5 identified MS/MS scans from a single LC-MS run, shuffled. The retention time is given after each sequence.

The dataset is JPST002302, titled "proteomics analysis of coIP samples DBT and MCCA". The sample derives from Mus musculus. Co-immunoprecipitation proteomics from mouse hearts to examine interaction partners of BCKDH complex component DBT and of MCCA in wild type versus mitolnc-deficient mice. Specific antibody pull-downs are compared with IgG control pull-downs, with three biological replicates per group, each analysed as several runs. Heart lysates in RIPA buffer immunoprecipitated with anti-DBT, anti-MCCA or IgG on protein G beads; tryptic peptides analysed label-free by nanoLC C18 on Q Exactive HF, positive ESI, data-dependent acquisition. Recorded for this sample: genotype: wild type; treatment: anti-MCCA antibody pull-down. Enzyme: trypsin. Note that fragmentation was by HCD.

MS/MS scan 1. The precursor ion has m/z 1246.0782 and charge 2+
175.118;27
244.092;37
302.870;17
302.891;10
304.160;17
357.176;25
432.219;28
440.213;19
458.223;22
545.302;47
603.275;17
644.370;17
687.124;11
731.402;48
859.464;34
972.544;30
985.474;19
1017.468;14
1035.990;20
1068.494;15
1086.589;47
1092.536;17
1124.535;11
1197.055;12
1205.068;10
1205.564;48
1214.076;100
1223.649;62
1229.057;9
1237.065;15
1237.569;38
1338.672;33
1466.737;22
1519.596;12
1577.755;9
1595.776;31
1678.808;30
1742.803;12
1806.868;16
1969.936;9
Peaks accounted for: {"175.12": "y1", "244.09": "b2", "304.16": "y2", "357.18": "b3", "432.22": "y3", "440.21": "b4-18", "458.22": "b4", "545.30": "y4", "603.28": "b5-18", "644.37": "y5", "731.40": "y6", "859.46": "y7", "972.54": "y8", "985.47": "y16-64(2+)", "1017.47": "y16(2+)", "1086.59": "y9", "1092.54": "y18-64(2+)", "1124.54": "y18(2+)", "1214.08": "precursor-64(2+)", "1223.65": "y10", "1237.07": "precursor-18(2+)", "1237.57": "precursor-17(2+)", "1338.67": "y11", "1466.74": "y12", "1519.60": "b12", "1577.76": "y13-18", "1595.78": "y13", "1678.81": "y14-64", "1742.80": "y14", "1806.87": "y15-64", "1969.94": "y16-64"}
First choice: NELTYQM(+15.99)EQDHNLQSVLQER (confidence 99%)
tR = 23.0 min

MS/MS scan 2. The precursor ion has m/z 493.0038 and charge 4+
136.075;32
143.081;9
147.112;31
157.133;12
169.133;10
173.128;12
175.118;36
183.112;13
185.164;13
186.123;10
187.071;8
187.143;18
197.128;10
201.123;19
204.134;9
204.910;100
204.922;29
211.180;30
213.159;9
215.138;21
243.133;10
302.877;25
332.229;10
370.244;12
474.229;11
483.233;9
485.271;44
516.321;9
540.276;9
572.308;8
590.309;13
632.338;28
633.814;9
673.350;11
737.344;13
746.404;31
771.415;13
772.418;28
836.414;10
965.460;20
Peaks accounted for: {"147.11": "y1", "332.23": "y3", "370.24": "b3", "474.23": "y8-18(2+)", "483.23": "y8(2+)", "485.27": "b4", "572.31": "y5-18", "590.31": "y5", "632.34": "b5", "633.81": "y11(2+)", "673.35": "y6-64", "737.34": "y6", "772.42": "y7-64", "836.41": "y7", "965.46": "y8"}
First choice: KLQDFASTIEVM(+15.99)EEGKK (confidence 98%)
tR = 20.2 min

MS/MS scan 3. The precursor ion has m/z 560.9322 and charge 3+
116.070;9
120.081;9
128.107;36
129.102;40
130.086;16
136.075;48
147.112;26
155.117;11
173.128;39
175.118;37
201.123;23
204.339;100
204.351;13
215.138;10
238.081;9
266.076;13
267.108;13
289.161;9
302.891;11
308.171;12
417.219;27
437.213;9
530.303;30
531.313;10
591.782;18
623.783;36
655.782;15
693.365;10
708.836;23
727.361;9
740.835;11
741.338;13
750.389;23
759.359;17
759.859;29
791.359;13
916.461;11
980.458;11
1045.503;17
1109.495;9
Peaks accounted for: {"136.08": "imm(Y)", "173.13": "a2", "175.12": "y1", "201.12": "b2", "289.16": "y2", "308.17": "int(GIH)", "417.22": "y3", "437.21": "int(GIHE)", "530.30": "y4", "623.78": "b11-18(2+)", "655.78": "y10(2+)", "693.37": "y5", "708.84": "y12-64(2+)", "740.84": "y12(2+)", "741.34": "y12(2+) M+1", "750.39": "y6", "759.36": "y13-64(2+)", "759.86": "y13-64(2+) M+1", "791.36": "y13(2+)", "980.46": "y8-64", "1109.50": "y9-64"}
First choice: VTGIHEM(+15.99)M(+15.99)GYIQNR (confidence 99%)
tR = 11.4 min

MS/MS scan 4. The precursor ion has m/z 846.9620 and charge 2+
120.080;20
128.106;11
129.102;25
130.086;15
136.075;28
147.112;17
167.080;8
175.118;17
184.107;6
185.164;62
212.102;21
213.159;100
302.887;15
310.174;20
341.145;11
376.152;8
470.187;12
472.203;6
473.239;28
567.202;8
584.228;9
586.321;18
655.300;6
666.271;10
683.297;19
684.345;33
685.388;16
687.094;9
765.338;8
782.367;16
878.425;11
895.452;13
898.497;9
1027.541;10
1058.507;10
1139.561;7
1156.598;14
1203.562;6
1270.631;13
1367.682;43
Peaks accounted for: {"129.10": "y1-18", "130.09": "y1-17", "136.08": "imm(Y)", "147.11": "y1", "184.11": "int(PN-28)", "185.16": "a2", "212.10": "int(PN)", "213.16": "b2", "310.17": "y2", "341.15": "int(PNE)", "470.19": "int(PNEE)", "472.20": "int(EENV)", "473.24": "y3", "584.23": "int(PNEEN)", "586.32": "y4", "683.30": "int(PNEENV)", "684.35": "y11(2+)", "685.39": "y5", "898.50": "y7", "1027.54": "y8", "1139.56": "y9-17", "1156.60": "y9", "1270.63": "y10", "1367.68": "y11"}
First choice: IVIPNEENVVIYYK (confidence 99%)
tR = 27.5 min

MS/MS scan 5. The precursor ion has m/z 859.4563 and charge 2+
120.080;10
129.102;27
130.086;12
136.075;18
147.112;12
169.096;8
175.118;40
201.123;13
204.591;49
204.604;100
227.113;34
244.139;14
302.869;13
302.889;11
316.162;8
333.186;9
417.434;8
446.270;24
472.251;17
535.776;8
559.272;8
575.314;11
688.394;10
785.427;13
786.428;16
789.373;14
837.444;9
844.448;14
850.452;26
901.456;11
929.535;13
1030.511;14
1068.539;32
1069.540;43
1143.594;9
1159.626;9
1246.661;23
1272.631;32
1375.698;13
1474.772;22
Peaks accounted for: {"175.12": "y1", "227.11": "b2-17", "244.14": "b2", "316.16": "y3-17", "333.19": "y3", "446.27": "y4", "472.25": "b4", "575.31": "y5", "688.39": "y6", "789.37": "b7", "850.45": "precursor-18(2+)", "929.54": "y8", "1030.51": "b9", "1143.59": "b10", "1159.63": "y10", "1246.66": "y11", "1272.63": "b11", "1375.70": "y12", "1474.77": "y13"}
First choice: SRVESTEQLIEIASR (confidence 99%)
tR = 23.2 min